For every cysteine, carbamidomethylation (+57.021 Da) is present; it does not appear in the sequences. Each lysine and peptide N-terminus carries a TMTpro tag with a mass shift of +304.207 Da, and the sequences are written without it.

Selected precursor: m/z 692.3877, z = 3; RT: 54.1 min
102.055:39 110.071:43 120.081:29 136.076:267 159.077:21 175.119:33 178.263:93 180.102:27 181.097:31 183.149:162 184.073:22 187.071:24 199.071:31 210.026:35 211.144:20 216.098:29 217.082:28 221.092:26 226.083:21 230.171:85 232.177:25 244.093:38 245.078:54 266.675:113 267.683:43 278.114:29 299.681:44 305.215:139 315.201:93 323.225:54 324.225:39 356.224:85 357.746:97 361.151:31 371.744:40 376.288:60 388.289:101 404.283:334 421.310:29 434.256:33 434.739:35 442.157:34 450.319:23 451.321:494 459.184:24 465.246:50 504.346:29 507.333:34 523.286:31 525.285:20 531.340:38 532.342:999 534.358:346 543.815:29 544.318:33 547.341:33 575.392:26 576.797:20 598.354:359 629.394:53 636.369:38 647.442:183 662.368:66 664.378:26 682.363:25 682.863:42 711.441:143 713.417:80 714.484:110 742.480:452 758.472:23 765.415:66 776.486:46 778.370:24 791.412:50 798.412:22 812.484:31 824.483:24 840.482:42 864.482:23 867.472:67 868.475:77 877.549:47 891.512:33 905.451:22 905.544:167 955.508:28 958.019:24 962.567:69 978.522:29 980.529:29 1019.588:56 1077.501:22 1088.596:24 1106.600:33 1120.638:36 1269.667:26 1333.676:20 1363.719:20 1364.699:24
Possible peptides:
* VQPIYGGTNEIM(ox)K picked at isotope +1, probability 0.50
* VQPIYGGTN(deam)EIM(ox)K, probability 0.40
Deamidation and a 13C precursor both add about 1 Da.
Neutral mass: 2074.141 Da (M+1 peak)
Labelled peaks (first sequence): imm(E) = 102.055 | imm(Y) = 136.076 | int(GT) = 159.077 | int(PI-CO) = 183.149 | int(PI) = 211.144 | int(TN) = 216.098 | int(YG) = 221.092 | int(NE-H2O) = 226.083 | int(NE) = 244.093 | y2-CH4SO(2+) = 267.683 | int(YGG) = 278.114 | y2(2+) = 299.681 | intact tag = 305.215 | y3-CH4SO(2+) = 324.225 | y3(2+) = 356.224 | a1 = 376.288 | b1 = 404.283 | y1 = 451.321 | a2 = 504.346 | b2 = 532.342 | y2-CH4SO = 534.358 | y8-NH3(2+) = 576.797 | y2 = 598.354 | b3 = 629.394 | y3-CH4SO = 647.442 | y3 = 711.441 | a4 = 714.484 | b4 = 742.480 | y4-CH4SO = 776.486 | y4 = 840.482 | a5 = 877.549 | b5 = 905.544 | b6 = 962.567 | b7 = 1019.588 | b8 = 1120.638 | b10 = 1363.719

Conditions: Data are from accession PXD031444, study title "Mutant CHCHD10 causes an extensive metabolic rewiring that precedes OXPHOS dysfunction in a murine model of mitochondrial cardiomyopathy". The specimen is from Mus musculus. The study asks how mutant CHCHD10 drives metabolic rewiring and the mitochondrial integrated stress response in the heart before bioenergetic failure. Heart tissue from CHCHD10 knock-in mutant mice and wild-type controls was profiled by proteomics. Recorded for this sample: material: heart. The proteins underwent trypsin digestion. Spectra were recorded on Orbitrap Fusion Lumos using HCD fragmentation.